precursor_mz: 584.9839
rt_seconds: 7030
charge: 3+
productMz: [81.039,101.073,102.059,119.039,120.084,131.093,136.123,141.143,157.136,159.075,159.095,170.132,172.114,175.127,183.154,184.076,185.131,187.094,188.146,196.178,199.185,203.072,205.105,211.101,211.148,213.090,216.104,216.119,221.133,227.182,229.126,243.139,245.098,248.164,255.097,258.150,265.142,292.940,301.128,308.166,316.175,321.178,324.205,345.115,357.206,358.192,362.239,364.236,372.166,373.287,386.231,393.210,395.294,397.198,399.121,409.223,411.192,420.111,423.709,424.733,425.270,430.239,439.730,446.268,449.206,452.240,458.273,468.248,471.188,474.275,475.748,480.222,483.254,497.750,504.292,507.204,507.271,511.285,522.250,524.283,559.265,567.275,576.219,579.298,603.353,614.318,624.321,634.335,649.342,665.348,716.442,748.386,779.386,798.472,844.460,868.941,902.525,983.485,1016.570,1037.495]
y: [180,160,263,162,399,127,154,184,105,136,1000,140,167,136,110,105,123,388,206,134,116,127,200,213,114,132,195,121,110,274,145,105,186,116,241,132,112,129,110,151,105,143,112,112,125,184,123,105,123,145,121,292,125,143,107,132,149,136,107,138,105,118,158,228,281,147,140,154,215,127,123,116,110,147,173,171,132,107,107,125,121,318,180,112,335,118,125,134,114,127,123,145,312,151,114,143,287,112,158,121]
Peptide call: FGASGFGLNWLVGAQTK
Confidence: high
Formula: C82H121N21O22; Theoretical neutral mass: 1751.8995 Da; Mass error: +17.3 ppm; Intensity explained: 24%; Bond coverage: 8 of 16; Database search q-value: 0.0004; Residues whose order the peaks leave open: F1-G2, A3-F6, G7-L8, G13-Q15, T16-K17
Annotated peaks: 101.07 [immonium Q]; 120.08 [a1]; 159.10 [immonium W]; 187.09 [b2-H2O]; 205.11 [b2]; 248.16 [y2]; 430.24 [y4-NH3]; 504.29 [y5]; 567.28 [b6]; 579.30 [precursor-NH3(3+)]; 603.35 [y6]; 716.44 [y7]; 902.53 [y8]; 1016.57 [y9]; 1037.50 [b10]

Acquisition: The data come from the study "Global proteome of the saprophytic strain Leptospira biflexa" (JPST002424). Sample details: organism: Leptospira biflexa; strain: serovar Patoc strain Patoc 1 (Paris); fraction: gel section 9. Proteins were cut into peptides with trypsin. Acquisition was done on Q Exactive.